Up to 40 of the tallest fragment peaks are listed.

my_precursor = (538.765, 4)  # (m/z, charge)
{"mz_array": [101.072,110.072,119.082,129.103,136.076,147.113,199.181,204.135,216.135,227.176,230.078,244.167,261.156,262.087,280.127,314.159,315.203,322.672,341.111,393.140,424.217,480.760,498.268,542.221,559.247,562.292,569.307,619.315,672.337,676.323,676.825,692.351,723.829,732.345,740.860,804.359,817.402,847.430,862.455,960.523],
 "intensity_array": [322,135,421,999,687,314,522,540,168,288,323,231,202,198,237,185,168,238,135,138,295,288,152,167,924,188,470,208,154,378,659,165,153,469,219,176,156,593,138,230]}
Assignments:
129.10: y1-H2O
559.25: b5
136.08: immonium Y
676.83: y11(2+)
847.43: y7
732.35: y12-NH3(2+)
230.08: internal ND
101.07: immonium Q
147.11: y1
424.22: y7(2+)
480.76: y8(2+)
280.13: b5(2+)
960.52: y8
740.86: y12(2+)
619.32: y10(2+)
261.16: y2
562.29: y9(2+)
216.14: b2
542.22: b5-NH3
672.34: b6
393.14: internal DNY
Peptide: SKNNDLQDNYLSEQNKNK (firm, 99%)
Molecular formula: C88H142N28O35
Bonds covered: 10 of 17
Taxon: Homo sapiens
Residues the ladder does not order: S1-K2, N3-D5, S12-K16

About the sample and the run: The sample was obtained from Homo sapiens. Experimental condition: strain: HUVEC; material: endothelial cell lysate immunoprecipitate; treatment: VEGF; time: 60 min; method: nanoLC-MS/MS Q Exactive, label-free DDA. Proteins were digested with trypsin. Acquired with HCD fragmentation.